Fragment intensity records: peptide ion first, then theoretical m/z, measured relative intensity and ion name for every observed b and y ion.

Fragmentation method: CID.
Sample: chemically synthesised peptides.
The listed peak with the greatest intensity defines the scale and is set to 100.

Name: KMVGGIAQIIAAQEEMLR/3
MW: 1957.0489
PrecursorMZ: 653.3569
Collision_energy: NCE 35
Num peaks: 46
208.620 1 b4^2
210.125 1 y3^2
237.131 1 b5^2
260.143 2 b2
288.203 20 y2
329.191 5 b7^2
339.168 3 y5^2
359.211 6 b3
393.221 4 b8^2
403.197 7 y6^2
416.233 5 b4
419.243 16 y3
438.716 11 y7^2
449.763 11 b9^2
473.254 7 b5
474.234 11 y8^2
506.305 32 b10^2
530.776 25 y9^2
541.823 39 b11^2
548.286 36 y4
577.342 33 b12^2
586.338 83 b6
587.318 27 y10^2
641.371 100 b13^2
657.375 4 b7
677.329 32 y5
686.866 14 y12^2
705.892 37 b14^2
743.408 18 y13^2
770.414 42 b15^2
785.434 19 b8
800.430 15 y15^2
805.387 31 y6
835.934 46 b16^2
876.424 31 y7
892.476 49 b17^2
898.518 25 b9
915.484 35 y17^2
947.461 34 y8
1011.602 11 b10
1060.546 5 y9
1082.639 5 b11
1153.676 4 b12
1173.630 3 y10
1485.809 1 y13
1670.860 1 b16

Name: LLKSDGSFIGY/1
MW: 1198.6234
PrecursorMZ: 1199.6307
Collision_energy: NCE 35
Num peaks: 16
352.187 1 y3
355.270 1 b3
442.302 3 b4
499.255 2 y4
557.329 20 b5
586.287 3 y5
614.351 5 b6
643.309 3 y6
701.383 10 b7
758.336 3 y7
845.368 7 y8
848.451 31 b8
961.535 100 b9
973.463 33 y9
1018.557 50 b10
1086.547 3 y10

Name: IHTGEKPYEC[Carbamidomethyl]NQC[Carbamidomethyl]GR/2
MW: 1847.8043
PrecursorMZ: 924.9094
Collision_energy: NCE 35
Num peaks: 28
352.198 5 b3
382.208 1 b7^2
392.171 1 y3
409.219 1 b4
520.230 9 y4
538.262 13 b5
634.273 2 y5
656.282 4 y10^2
665.298 1 b11^2
666.357 17 b6
720.803 1 y11^2
763.410 1 b7
794.303 15 y6
809.343 1 b13^2
868.367 16 y14^2
926.473 1 b8
1055.516 8 b9
1086.409 2 y8
1183.462 100 y9
1215.546 1 b10
1311.557 20 y10
1329.589 1 b11
1440.599 1 y11
1457.648 1 b12
1497.621 12 y12
1598.669 8 y13
1617.678 1 b13
1674.700 1 b14

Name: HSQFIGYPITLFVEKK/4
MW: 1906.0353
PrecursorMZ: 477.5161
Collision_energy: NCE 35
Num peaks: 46
147.113 1 y1
168.444 1 y4^3
177.082 1 b3^2
217.467 1 y5^3
225.098 1 b2
250.616 2 b4^2
252.163 1 y4^2
255.162 1 y6^3
275.208 1 y2
288.844 1 y7^3
307.158 14 b5^2
326.539 1 y8^3
335.669 2 b6^2
353.157 3 b3
358.890 2 y9^3
382.239 1 y6^2
404.250 1 y3
413.245 1 y10^3
417.201 2 b7^2
432.252 2 y11^3
469.946 3 y12^3
489.305 1 y8^2
500.225 24 b4
503.319 1 y4
522.269 1 b9^2
537.832 7 y9^2
561.655 1 y14^3
572.793 1 b10^2
587.651 1 b15^3
590.666 1 y15^3
613.309 2 b5
619.363 4 y10^2
629.335 1 b11^2
647.874 100 y11^2
650.387 1 y5
670.331 2 b6
702.869 1 b12^2
704.416 5 y12^2
752.403 1 b13^2
763.471 1 y6
777.950 1 y13^2
833.394 1 b7
864.519 1 y7
885.495 1 y15^2
930.447 1 b8
1144.579 1 b10

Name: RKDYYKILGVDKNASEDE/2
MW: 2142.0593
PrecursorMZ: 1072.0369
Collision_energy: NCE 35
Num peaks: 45
392.130 1 y3
400.230 8 b3
479.162 1 y4
503.720 1 y9^2
532.231 1 y10^2
550.199 1 y5
563.294 1 b4
569.324 1 b9^2
618.859 1 b10^2
645.315 3 y12^2
664.242 2 y6
676.372 1 b11^2
709.362 1 y13^2
726.357 3 b5
740.420 3 b12^2
790.894 1 y14^2
792.337 21 y7
797.441 2 b13^2
832.960 7 b14^2
854.452 11 b6
872.425 1 y15^2
876.476 4 b15^2
907.364 10 y8
940.997 11 b16^2
967.536 10 b7
993.986 1 y17^2
998.510 100 b17^2
1006.432 2 y9
1063.454 8 y10
1080.620 10 b8
1137.641 3 b9
1176.538 11 y11
1236.710 13 b10
1289.622 6 y12
1351.737 30 b11
1417.717 2 y13
1479.832 5 b12
1580.780 1 y14
1593.875 1 b13
1664.912 1 b14
1743.844 9 y15
1751.944 1 b15
1858.870 2 y16
1986.965 1 y17
1996.013 1 b17

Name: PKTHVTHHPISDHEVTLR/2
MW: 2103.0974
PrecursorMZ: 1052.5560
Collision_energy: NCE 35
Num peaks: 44
327.203 1 b3
389.251 1 y3
464.262 2 b4
488.319 7 y4
518.278 1 b9^2
535.285 2 y9^2
563.330 6 b5
617.362 2 y5
618.336 1 b11^2
652.341 1 y11^2
664.378 5 b6
720.871 1 y12^2
744.379 1 b13^2
754.421 83 y6
771.395 1 y13^2
801.437 21 b7
808.900 1 b14^2
820.929 2 y14^2
858.434 2 b15^2
869.448 5 y7
889.458 15 y15^2
908.958 1 b16^2
938.495 55 b8
939.982 28 y16^2
956.480 11 y8
965.500 4 b17^2
1004.030 3 y17^2
1035.548 3 b9
1069.564 3 y9
1148.632 14 b10
1166.616 100 y10
1235.664 1 b11
1303.675 49 y11
1350.691 54 b12
1440.734 21 y12
1487.750 2 b13
1541.782 26 y13
1616.793 5 b14
1640.850 5 y14
1715.861 3 b15
1777.909 1 y15
1816.909 1 b16
1878.957 1 y16
1929.993 3 b17

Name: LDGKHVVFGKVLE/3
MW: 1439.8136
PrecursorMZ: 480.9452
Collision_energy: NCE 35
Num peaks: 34
148.060 4 y1
229.118 15 b2
261.145 5 y2
273.168 1 y5^2
276.150 1 b5^2
286.140 1 b3
325.685 16 b6^2
346.703 8 y6^2
360.213 1 y3
375.219 73 b7^2
396.237 10 y7^2
414.235 2 b4
445.771 2 y8^2
448.753 17 b8^2
488.308 1 y4
514.300 5 y9^2
541.311 5 b10^2
545.329 36 y5
551.294 9 b5
578.348 1 y10^2
590.846 14 b11^2
606.859 49 y11^2
647.388 37 b12^2
650.362 23 b6
664.372 60 y12^2
692.398 100 y6
749.430 6 b7
791.466 17 y7
890.535 2 y8
896.499 1 b8
953.520 1 b9
1027.594 1 y9
1081.615 1 b10
1180.684 1 b11

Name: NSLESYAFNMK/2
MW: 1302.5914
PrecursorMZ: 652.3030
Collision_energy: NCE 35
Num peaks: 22
202.082 9 b2
278.153 5 y2
315.166 28 b3
387.186 1 y6^2
392.196 29 y3
444.209 28 b4
495.223 2 y8^2
531.241 10 b5
539.265 35 y4
551.766 12 y9^2
595.282 9 y10^2
610.302 37 y5
694.304 8 b6
765.341 12 b7
773.365 30 y6
860.397 77 y7
912.410 12 b8
989.440 100 y8
1026.453 6 b9
1102.524 39 y9
1157.493 8 b10
1189.556 1 y10

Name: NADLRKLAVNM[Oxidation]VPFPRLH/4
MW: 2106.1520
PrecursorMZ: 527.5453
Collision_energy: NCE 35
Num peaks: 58
156.077 3 y1
186.087 5 b2
213.135 1 y3^2
256.150 1 y6^3
261.661 5 y4^2
269.161 1 y2
271.164 1 b7^3
289.173 1 y7^3
294.843 1 b8^3
301.114 3 b3
335.195 1 y5^2
338.185 1 y8^3
349.701 2 b6^2
365.880 2 b10^3
376.199 2 y9^3
383.722 23 y6^2
406.243 7 b7^2
409.222 13 y10^3
414.198 2 b4
414.892 46 b11^3
425.262 2 y3
432.901 7 y11^3
433.256 8 y7^2
441.761 2 b8^2
447.915 6 b12^3
470.596 6 y12^3
480.266 4 b13^3
491.296 2 b9^2
513.294 12 y13^3
522.315 30 y4
548.317 18 b10^2
563.795 8 y9^2
565.328 9 y14^3
570.299 6 b5
603.022 23 y15^3
613.329 28 y10^2
613.673 28 b16^3
621.835 58 b11^2
648.848 19 y11^2
651.368 10 b17^3
665.044 13 y17^3
669.383 8 y5
671.369 34 b12^2
698.394 5 b6
705.390 3 y12^2
766.436 100 y6
769.437 2 y13^2
793.430 3 b14^2
811.478 1 b7
847.488 1 y14^2
865.504 2 y7
882.516 1 b8
920.007 1 b16^2
981.584 1 b9
1012.540 1 y8
1095.627 1 b10
1225.651 1 y10
1341.731 1 b12

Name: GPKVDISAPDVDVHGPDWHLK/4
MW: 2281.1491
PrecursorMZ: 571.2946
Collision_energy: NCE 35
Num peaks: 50
199.132 1 y3^2
233.459 1 y5^3
249.140 1 b5^2
260.197 1 y2
265.810 1 y6^3
283.176 1 b3
284.817 1 y7^3
292.171 1 y4^2
305.682 1 b6^2
330.503 1 y8^3
349.198 1 b7^2
349.685 1 y5^2
382.245 1 b4
384.716 10 b8^2
397.256 1 y3
398.211 1 y6^2
433.243 1 b9^2
434.891 1 y11^3
490.756 1 b10^2
495.251 1 y8^2
496.588 1 b15^3
497.272 2 b5
529.263 14 y14^3
540.290 1 b11^2
544.785 5 y9^2
558.274 4 y15^3
583.335 1 y4
595.969 1 y16^3
597.804 1 b12^2
602.299 1 y10^2
610.356 3 b6
629.307 1 b18^3
647.338 1 b13^2
651.833 4 y11^2
667.334 1 y18^3
697.388 6 b7
698.362 2 y5
709.347 4 y12^2
712.688 1 b20^3
757.873 100 y13^2
768.425 29 b8
793.392 6 y14^2
795.415 1 y6
836.908 3 y15^2
852.436 1 y7
893.450 1 y16^2
943.458 1 b18^2
980.505 1 b10
989.495 1 y8
1088.564 1 y9